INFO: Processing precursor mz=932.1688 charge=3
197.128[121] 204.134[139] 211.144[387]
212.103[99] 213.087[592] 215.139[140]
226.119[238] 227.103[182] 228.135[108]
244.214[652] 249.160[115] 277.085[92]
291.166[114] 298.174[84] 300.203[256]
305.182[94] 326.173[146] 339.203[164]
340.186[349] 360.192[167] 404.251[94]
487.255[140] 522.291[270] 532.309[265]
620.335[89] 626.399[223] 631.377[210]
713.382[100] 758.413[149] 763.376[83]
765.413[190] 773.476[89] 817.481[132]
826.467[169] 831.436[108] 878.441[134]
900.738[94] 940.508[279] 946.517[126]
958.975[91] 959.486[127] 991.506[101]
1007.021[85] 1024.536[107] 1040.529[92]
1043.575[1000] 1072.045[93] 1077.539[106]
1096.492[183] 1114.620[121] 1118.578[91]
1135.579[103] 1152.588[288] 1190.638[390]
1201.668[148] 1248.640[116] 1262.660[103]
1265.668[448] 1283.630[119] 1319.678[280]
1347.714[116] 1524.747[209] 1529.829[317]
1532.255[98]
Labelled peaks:
- y2, 204.134
- y3, 291.166
- y6, 532.309
- y7, 631.377
- y9, 817.481
- y10, 946.517
- y11, 1043.575
- y11^2, 522.291
- y12, 1190.638
- y13, 1319.678
- y15, 1529.829
- y15^2, 765.413
- y24^2, 1248.640
- b7, 713.382
- b8, 826.467
- b9, 940.508
- b11, 1152.588
- b12, 1265.668
- IP internal, 211.144
- NP internal, 212.103
- PD internal, 213.087
- PE internal, 227.103
- LN internal, 228.135
- PDI internal, 326.173
- PIE internal, 340.186
- PIEF internal, 487.255
Peptide candidates: {"GLKAEDVLNPDIPIEFPESVVGLASGK": 0.98}
Modified residues: none | Chemical formula: C126H204N30O41 | Calculated monoisotopic mass: 2793.4800 Da | Mass error: +1.6 ppm | Intensity explained: 56% | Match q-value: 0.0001 | Neutral mass: 2793.485 Da

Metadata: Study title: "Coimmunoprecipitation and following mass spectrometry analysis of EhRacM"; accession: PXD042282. The biological material was derived from Entamoeba histolytica HM-1:IMSS. Recorded for this sample: strain: HM-1:IMSS; material: trophozoites; genotype: HA-EhRacM overexpression; treatment: DSP crosslinking; medium: BIS medium; extract: anti-HA co-immunoprecipitation eluate. Protease for the digest: trypsin. The experiment used Orbitrap Fusion Lumos as its mass spectrometer.